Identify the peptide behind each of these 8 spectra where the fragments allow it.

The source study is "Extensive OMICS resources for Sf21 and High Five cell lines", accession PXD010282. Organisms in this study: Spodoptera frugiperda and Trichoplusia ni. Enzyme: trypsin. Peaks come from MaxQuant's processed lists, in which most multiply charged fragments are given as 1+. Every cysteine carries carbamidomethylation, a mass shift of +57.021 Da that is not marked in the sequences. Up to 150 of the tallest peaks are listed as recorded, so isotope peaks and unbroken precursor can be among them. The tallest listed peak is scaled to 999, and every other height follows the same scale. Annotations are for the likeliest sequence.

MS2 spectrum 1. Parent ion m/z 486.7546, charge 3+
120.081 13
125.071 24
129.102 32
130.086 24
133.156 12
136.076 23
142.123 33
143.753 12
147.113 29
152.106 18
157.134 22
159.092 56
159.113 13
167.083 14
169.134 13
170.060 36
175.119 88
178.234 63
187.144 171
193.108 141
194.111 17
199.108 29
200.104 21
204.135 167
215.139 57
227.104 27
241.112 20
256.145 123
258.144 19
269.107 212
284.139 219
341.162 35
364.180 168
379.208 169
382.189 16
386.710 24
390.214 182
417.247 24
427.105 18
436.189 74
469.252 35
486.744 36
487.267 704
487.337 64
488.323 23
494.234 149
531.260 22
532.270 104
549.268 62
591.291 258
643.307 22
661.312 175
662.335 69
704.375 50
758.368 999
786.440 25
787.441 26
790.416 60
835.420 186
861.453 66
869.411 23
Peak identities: -
Putative peptide: not identified

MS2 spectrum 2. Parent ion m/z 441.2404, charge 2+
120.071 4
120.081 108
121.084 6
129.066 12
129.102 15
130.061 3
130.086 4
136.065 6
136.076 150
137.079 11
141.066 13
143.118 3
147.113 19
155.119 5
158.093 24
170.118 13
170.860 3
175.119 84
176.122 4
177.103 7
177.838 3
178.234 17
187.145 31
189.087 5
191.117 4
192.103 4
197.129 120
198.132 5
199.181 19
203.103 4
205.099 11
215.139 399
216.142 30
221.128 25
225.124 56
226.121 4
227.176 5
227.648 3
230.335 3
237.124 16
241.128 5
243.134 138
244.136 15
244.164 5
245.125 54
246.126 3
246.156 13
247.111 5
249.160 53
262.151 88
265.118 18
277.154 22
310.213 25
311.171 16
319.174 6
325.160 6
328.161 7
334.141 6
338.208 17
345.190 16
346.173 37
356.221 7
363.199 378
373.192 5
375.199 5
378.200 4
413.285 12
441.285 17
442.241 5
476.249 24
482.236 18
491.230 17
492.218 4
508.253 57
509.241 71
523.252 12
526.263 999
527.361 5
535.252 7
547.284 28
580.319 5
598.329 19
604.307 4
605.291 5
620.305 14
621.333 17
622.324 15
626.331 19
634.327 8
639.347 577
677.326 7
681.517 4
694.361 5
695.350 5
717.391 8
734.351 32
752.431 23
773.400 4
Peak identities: 175.119: y1 +R | 262.151: y2 +S | 363.199: y3 +T | 526.263: y4 +Y | 639.347: y5 +I | 752.431: y6 +L | 243.134: b2 +EL | 356.221: b3 +I | 158.093: y1-NH3 | 245.125: y2-NH3 | 345.190: y3-H2O | 346.173: y3-NH3 | 508.253: y4-H2O | 509.241: y4-NH3 | 621.333: y5-H2O | 622.324: y5-NH3 | 311.171: y5-H2O++ | 225.124: b2-H2O | 338.208: b3-H2O | 215.139: a2 | 189.087: TS internal | 199.181: LI-CO internal | 227.176: LI internal | 237.124: YT-CO internal | 249.160: IY-CO internal | 265.118: YT internal | 277.154: IY internal | 378.200: IYT internal | 136.076: imm Y | 137.079: imm Y M+1 | 176.122: y1 M+1 | 216.142: a2 M+1 | 244.136: b2 M+1 | 246.126: y2-NH3 M+1
Putative peptide: ELIYTSR
Confidence in the match: 0.98
Alternative assignments: none found
Chemical formula: C39H64N10O13
Cleavages seen: 6 of 6

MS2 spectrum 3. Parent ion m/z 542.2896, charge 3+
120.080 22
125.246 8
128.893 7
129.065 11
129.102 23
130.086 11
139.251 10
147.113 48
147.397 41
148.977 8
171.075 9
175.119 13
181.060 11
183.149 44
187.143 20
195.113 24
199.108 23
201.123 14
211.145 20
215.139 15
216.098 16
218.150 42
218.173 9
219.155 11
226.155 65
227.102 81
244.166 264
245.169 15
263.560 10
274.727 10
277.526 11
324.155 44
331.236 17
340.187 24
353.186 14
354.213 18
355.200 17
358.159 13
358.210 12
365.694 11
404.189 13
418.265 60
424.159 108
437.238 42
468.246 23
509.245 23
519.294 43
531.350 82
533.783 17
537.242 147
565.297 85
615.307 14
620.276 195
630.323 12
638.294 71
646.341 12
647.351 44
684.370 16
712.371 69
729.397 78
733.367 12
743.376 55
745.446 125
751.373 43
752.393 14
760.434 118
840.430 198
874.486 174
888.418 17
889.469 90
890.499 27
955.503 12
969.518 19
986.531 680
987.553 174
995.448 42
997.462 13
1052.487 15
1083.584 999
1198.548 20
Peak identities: -
Putative peptide: unidentified

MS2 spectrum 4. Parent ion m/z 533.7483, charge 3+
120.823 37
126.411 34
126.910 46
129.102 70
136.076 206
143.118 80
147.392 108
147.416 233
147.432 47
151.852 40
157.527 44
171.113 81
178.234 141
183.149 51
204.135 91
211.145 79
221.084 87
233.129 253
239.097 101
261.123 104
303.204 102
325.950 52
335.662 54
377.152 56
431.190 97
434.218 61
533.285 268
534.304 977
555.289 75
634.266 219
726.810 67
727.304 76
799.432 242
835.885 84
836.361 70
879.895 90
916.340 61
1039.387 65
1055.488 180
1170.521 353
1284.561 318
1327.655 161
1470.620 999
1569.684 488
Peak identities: -
Putative peptide: no peptide assigned

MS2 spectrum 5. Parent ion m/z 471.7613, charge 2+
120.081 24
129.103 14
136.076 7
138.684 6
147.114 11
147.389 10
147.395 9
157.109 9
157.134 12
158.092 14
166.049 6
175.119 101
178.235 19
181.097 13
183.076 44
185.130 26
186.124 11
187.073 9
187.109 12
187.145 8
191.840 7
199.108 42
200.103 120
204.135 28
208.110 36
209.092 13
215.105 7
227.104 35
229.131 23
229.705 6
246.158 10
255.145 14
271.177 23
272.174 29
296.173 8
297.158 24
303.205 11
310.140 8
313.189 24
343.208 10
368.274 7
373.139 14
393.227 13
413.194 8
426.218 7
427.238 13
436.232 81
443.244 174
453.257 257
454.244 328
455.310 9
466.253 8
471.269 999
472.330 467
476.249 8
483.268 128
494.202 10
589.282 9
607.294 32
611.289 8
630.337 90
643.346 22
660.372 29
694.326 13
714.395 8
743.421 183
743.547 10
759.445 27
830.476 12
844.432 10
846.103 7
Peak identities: 175.119: y1 +R | 272.174: y2 +P | 483.268: y4 +PN | 630.337: y5 +F | 743.421: y6 +L | 200.103: b2 +AQ | 313.189: b3 +L | 157.109: y1-H2O | 158.092: y1-NH3 | 255.145: y2-NH3 | 183.076: b2-NH3 | 120.081: imm F
Putative peptide: AQLFPNPR
Confidence in the match: 0.70
Alternative assignments: another sequence or form (confidence 0.30)

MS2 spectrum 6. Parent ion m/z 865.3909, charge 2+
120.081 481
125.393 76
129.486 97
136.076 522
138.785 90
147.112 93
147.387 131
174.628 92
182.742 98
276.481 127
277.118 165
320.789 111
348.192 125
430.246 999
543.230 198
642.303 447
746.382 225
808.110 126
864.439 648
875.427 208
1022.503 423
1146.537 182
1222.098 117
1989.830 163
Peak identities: -
Putative peptide: unassigned

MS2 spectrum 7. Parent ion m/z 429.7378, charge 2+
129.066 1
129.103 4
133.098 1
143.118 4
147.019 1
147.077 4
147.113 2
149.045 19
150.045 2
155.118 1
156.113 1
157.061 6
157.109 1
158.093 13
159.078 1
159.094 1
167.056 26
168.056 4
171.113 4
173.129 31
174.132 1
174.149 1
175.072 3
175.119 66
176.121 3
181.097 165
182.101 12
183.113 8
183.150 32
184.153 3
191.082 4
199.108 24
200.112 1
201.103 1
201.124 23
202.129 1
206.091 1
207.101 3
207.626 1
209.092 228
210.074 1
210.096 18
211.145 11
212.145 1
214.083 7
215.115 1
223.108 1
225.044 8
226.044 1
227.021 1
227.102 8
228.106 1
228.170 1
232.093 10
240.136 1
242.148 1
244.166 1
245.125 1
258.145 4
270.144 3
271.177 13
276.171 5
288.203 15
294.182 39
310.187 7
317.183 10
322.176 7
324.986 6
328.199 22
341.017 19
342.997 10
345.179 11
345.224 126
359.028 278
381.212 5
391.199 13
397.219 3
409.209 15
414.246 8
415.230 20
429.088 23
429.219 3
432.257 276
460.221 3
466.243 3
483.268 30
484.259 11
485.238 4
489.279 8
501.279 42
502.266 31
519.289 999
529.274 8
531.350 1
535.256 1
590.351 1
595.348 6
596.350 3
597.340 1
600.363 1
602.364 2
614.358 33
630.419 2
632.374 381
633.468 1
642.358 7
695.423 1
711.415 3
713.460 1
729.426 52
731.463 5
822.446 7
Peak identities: 175.119: y1 +R | 288.203: y2 +L | 345.224: y3 +G | 432.257: y4 +S | 519.289: y5 +S | 632.374: y6 +I | 729.426: y7 +P | 227.102: b2 +EP | 157.109: y1-H2O | 158.093: y1-NH3 | 271.177: y2-NH3 | 328.199: y3-NH3 | 414.246: y4-H2O | 415.230: y4-NH3 | 207.626: y4-H2O++ | 501.279: y5-H2O | 502.266: y5-NH3 | 614.358: y6-H2O | 711.415: y7-H2O | 209.092: b2-H2O | 322.176: b3-H2O | 409.209: b4-H2O | 199.108: a2 | 143.118: GL-CO internal | 147.077: SS-CO internal | 157.061: SS-H2O internal | 171.113: GL internal | 173.129: IS-CO internal | 175.072: SS internal | 183.113: IS-H2O internal | 183.150: PI-CO internal | 201.124: IS internal | 211.145: PI internal | 214.083: SSG-H2O internal | 232.093: SSG internal | 240.136: SGL-H2O internal | 258.145: SGL internal | 345.179: ISSG internal | 159.094: y1-NH3 M+1 | 174.132: IS-CO internal M+1 | 176.121: y1 M+1 | 184.153: PI-CO internal M+1 | 200.112: a2 M+1 | 202.129: IS internal M+1 | 210.096: b2-H2O M+1 | 228.106: b2 M+1
Putative peptide: EPISSGLR
Confidence in the match: 0.99
Alternative assignments: none found
Chemical formula: C36H63N11O13
Cleavages seen: 7 of 7
From protein: Heterogeneous nuclear ribonucleoprotein U-like protein 1 (LOC113505054, A0A7E5WSU1)
Taxon: Trichoplusia ni

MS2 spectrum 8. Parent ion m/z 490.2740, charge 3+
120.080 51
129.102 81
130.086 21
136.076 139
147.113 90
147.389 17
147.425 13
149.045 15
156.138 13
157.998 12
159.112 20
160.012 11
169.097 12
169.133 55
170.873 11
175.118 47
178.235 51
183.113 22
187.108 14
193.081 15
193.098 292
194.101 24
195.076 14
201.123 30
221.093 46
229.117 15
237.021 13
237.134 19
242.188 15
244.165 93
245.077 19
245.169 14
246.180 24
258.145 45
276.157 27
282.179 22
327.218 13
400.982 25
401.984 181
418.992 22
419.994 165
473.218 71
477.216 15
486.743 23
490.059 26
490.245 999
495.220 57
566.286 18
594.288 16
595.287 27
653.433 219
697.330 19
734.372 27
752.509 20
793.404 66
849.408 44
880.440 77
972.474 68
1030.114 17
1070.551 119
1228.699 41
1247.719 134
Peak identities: -
Putative peptide: unidentified